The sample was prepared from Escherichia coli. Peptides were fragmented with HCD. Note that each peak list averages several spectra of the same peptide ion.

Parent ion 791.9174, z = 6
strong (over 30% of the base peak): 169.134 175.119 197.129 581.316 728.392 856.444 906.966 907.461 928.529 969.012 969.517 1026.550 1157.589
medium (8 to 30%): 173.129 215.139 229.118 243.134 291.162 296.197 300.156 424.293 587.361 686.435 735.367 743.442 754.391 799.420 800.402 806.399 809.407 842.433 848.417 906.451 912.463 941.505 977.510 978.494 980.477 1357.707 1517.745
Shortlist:
* KPVVYVGGGAITAGC(cam)HQQLKETVEALNLPVVC(cam)SLMGLGAFPATHR | 90%
PTMs: carbamidomethylation on C15 and carbamidomethylation on C32
Formula: C210H341N59O60S3
Calculated mass: 4745.4608 Da
Bond coverage: 19 of 44
Species: Escherichia coli
Residues the ladder does not order: K1-P2, G8-A10, I11-Q18, K20-L28, P29-V31, S33-L34, P41-H44
Annotated peaks:
internal PV-CO 169.134
y1 175.119
internal PV 197.129
internal IT 215.139
internal VE 229.118
y5²⁺ 291.162
internal PVV 296.197
internal VEA 300.156
b4 424.293
y5 581.316
b5 587.361
b6 686.435
y6 728.392
b7 743.442
y43⁶⁺ 754.391
y7 799.420
y15-NH3²⁺ 800.402
y8 856.444
y17²⁺ 906.966
y17²⁺ M+1 907.461
b18²⁺ 912.463
b10 928.529
b19²⁺ 969.012
y9 969.517
y10 1026.550
y11 1157.589
y13 1357.707
y14 1517.745